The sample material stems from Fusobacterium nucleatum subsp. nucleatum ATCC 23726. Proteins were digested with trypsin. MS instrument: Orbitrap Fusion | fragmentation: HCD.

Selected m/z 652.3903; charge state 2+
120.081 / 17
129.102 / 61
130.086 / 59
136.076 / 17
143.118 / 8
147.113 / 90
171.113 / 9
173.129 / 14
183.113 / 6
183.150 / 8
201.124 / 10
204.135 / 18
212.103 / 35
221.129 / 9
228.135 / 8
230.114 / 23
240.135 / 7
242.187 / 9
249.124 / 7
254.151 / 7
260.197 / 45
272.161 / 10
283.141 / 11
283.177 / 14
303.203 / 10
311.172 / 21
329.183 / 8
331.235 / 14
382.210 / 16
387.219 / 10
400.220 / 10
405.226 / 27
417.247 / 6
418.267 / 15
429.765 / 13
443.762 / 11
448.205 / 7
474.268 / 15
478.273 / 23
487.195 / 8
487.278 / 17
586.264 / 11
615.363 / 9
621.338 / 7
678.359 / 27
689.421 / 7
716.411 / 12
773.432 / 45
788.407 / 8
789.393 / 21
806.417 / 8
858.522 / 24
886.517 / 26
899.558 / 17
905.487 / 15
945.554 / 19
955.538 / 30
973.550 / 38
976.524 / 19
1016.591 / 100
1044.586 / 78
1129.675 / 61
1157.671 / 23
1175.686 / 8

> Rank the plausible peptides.
FTRPITGLSALK
Confidence: 99%

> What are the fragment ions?
  147.11 y1
  260.20 y2
  331.24 y3
  418.27 y4
  689.42 y7
  899.56 y9
  249.12 b2
  405.23 b3
  615.36 b5
  716.41 b6
  773.43 b7
  387.22 b7(2+)
  886.52 b8
  443.76 b8(2+)
  973.55 b9
  487.28 b9(2+)
  1044.59 b10
  1157.67 b11
  129.10 y1-H2O
  130.09 y1-NH3
  242.19 y2-H2O
  955.54 b9-H2O
  478.27 b9-H2O(2+)
  221.13 a2
  858.52 a8
  945.55 a9
  1016.59 a10
  1129.68 a11
  143.12 internal GL-CO
  171.11 internal GL
  173.13 internal LS-CO
  183.11 internal LS-H2O
  201.12 internal LS
  254.15 internal ITG-H2O
  272.16 internal ITG
  120.08 imm F
Probable second peptide in the scan: GATVAVQGFGNVGK [z=2] - y2 204.14, b3 230.11, y3 303.20, b4 329.18, b5 400.22, y4 417.25, y5 474.27, y6 621.34, y7 678.36, y8 806.42, y9 905.49, y10 976.52